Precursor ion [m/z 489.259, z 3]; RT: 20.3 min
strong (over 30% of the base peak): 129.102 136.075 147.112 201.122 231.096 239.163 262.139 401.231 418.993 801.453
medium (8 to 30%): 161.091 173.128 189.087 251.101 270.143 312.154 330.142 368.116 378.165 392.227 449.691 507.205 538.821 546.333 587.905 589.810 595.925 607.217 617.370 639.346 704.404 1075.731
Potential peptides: {"STVTEFPSATAKAR": 0.90}
Mods: none
Calculated monoisotopic mass: 1464.7573 Da
Share of listed intensity explained: 35%
Backbone bonds with an ion: 6 of 13
Taxon: Mycolicibacterium smegmatis
Precursor neutral mass: 1464.755 Da
Order not shown by the fragments: S1-T2, T4-F6, T10-R14
Fragment ions: a(2) = 161.091 | b(2) = 189.087 | b(3)-H2O = 270.143 | int TEF = 378.165 | y(8)-H2O 2+ = 392.227 | y(8) 2+ = 401.231 | y(5) = 546.333 | y(11) 2+ = 589.810 | y(6) = 617.370 | y(12) 2+ = 639.346 | y(7) = 704.404 | y(8) = 801.453

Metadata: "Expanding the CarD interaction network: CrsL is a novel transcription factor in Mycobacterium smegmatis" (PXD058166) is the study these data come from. The biological material was derived from Mycolicibacterium smegmatis. Experimental condition: material: cells; genotype: wild type (untagged); time: exponential phase (6 h); medium: Middlebrook 7H9 with 0.2% glycerol and 0.05% Tween 80; extract: anti-FLAG immunoprecipitation eluate. Digestion of the proteins employed trypsin. The instrument was Orbitrap Fusion Lumos, and the fragmentation method was HCD.